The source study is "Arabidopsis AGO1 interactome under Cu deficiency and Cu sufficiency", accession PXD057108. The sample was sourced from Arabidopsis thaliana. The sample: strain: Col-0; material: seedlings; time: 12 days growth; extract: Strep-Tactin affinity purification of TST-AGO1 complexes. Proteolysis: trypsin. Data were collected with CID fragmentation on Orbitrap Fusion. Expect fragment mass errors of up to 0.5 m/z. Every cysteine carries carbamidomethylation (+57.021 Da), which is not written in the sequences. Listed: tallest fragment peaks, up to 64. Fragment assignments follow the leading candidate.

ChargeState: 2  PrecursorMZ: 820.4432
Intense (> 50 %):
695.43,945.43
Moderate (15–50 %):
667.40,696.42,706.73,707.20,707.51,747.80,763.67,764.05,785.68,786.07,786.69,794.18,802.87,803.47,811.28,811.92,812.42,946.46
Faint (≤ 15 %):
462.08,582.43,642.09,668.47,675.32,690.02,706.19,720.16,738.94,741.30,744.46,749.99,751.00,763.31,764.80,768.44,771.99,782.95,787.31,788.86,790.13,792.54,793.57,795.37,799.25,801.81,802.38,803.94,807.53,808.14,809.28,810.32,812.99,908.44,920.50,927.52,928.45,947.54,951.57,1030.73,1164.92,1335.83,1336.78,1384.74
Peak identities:
| m/z | ion |
|---|---|
| 582.43 | b5 |
| 667.40 | a6 |
| 695.43 | b6 |
| 696.42 | b6 isotope |
| 707.20 | y13^2 |
| 792.54 | b7 |
| 811.28 | parent-18^2 |
| 812.42 | parent-17^2 |
| 920.50 | b8 |
| 927.52 | y9-18 |
| 945.43 | y9 |
| 1335.83 | b12 |
| 1336.78 | b12 isotope |
Peptide: ARIQLIPQNEGDASK
Confidence: very high
Elemental formula: C69H118N22O24
Precursor mass error: +1.8 ppm
Backbone bonds with an ion: 6 of 14
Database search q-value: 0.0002
Neutral mass: 1638.872 Da
Order taken from the database: A1-R2, I3-L5, N9-D12, A13-K15